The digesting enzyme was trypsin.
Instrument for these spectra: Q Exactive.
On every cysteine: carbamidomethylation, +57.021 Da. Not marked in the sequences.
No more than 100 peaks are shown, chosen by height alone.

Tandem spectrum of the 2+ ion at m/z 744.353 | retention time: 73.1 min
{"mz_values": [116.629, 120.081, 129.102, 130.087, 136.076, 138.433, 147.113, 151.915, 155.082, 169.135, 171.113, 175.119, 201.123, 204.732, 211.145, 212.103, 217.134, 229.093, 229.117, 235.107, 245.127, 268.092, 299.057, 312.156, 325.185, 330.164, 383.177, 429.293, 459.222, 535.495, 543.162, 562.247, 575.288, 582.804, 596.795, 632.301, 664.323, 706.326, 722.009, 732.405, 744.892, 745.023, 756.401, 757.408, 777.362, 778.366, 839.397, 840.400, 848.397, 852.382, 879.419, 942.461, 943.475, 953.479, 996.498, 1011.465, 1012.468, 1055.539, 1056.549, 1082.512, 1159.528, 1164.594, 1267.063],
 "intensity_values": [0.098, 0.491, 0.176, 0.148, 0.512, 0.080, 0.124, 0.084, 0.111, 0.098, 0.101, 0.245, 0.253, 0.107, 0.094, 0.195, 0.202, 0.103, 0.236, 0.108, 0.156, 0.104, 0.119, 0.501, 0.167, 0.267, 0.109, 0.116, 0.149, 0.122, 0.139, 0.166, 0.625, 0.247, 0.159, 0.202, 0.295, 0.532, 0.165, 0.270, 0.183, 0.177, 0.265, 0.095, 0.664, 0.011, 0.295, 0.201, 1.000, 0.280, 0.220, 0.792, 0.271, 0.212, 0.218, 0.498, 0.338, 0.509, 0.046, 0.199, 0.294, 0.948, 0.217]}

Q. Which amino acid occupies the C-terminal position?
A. Arginine, R.

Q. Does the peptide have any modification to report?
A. No, nothing to report.

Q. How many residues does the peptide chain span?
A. 15 residues.

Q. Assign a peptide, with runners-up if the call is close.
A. {"DLTFYAAMGTAGGGR": "firm, 99%"}

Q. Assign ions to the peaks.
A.
* 848.397 = y10
* 777.362 = y9
* 575.288 = y7
* 706.326 = y8
* 136.076 = imm Y
* 312.156 = b3-H2O
* 1011.465 = y11
* 120.081 = imm F
* 1012.468 = y11 isotope
* 330.164 = b3
* 201.123 = a2
* 175.119 = y1
* 229.117 = b2
* 459.222 = b4-H2O
* 235.107 = internal YA
* 778.366 = y9 isotope

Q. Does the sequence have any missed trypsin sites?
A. None present.